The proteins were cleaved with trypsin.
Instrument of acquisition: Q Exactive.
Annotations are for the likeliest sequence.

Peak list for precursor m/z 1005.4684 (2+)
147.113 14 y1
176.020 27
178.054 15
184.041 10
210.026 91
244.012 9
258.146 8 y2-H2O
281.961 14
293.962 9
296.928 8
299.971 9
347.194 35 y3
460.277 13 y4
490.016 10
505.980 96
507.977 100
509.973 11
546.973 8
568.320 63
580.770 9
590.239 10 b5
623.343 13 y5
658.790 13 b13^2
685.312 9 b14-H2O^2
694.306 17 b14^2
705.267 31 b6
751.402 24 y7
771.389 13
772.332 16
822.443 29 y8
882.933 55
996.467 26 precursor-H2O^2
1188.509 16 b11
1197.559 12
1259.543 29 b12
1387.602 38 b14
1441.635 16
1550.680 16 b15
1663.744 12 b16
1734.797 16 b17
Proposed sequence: TC[+57.0215]GRDDQQGGIAGAYLAEK, 99%
Monoisotopic mass: 2008.9273 Da | Mass error: -2.5 ppm | Explained intensity: 38% | Observed mass: 2008.922 Da | Stretches of unproven order: T1-D5, Q7-I11